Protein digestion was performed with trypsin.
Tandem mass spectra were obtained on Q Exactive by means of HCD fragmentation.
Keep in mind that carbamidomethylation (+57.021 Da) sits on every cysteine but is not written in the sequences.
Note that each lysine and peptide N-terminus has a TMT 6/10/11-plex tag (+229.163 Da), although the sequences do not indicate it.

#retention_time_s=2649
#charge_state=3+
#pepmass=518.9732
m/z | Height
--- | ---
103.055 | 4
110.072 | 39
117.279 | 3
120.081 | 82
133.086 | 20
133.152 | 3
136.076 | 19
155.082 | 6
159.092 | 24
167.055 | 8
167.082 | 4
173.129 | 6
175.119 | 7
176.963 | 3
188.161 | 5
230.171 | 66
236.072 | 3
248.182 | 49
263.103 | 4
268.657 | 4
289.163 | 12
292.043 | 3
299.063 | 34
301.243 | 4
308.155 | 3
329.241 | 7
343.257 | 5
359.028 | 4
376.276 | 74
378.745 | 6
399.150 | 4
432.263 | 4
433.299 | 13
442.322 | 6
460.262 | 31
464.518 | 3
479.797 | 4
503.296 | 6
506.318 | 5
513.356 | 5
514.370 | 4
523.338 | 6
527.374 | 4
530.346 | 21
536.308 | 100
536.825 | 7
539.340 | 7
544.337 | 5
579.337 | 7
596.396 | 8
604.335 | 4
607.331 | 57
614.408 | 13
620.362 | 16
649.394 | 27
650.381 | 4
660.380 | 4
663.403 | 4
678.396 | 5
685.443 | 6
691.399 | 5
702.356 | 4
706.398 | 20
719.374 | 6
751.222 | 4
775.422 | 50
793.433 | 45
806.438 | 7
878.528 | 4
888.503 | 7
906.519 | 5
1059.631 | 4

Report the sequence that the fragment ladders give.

At charge 3+, a precursor m/z of 518.9732 gives a neutral mass of 1553.898 Da.

y series, C-terminal end first, starting from the mass of water plus a proton (19.018):
y1 376.276: +357.258 = K(+229.16)
y2 536.308: +160.032 = C(+57.02)
y3 649.394: +113.086 = L/I
End of the y ladder to MH+: 905.51 = a gap that this step does not resolve

b ladder, starting at 1.007 for a proton, read from the N-terminus:
b2 460.262: +459.255 = a mass that would fit E + T, or M + V, after taking off the terminal +229.16
b3 607.331: +147.069 = F
b4 706.398: +99.067 = V
b5 793.433: +87.035 = S
b6 906.519: +113.086 = L/I
Interval from the last b ion to the full peptide (MH+ less H2O): 630.38 = a gap that this step does not resolve

So far the sequence reads <gap 459.255>FVSLLCK, with masses in place of the unread parts. Any L could be I.

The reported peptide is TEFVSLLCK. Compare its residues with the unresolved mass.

Gap 459.255 -> (tmt)-TE (459.253)
Calculated mass 1553.889 Da; observed 1553.898 Da.

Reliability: secure, 99%
Labelled peaks: 120.08 is imm F, 230.17 is intact tag, 268.66 is y2 2+, 376.28 is y1, 432.26 is a2, 460.26 is b2, 536.31 is y2, 579.34 is a3, 604.34 is y8-NH3 2+, 607.33 is b3, 649.39 is y3, 706.40 is b4, 775.42 is b5-H2O, 793.43 is b5, 888.50 is b6-H2O, 906.52 is b6
Probably co-isolated: VLATAFDTTLGGR/3 at m/z 517.63, with 175.12 is y1, 289.16 is y3, 442.32 is b2, 503.30 is y5, 614.41 is b4, 685.44 is b5, 719.37 is y7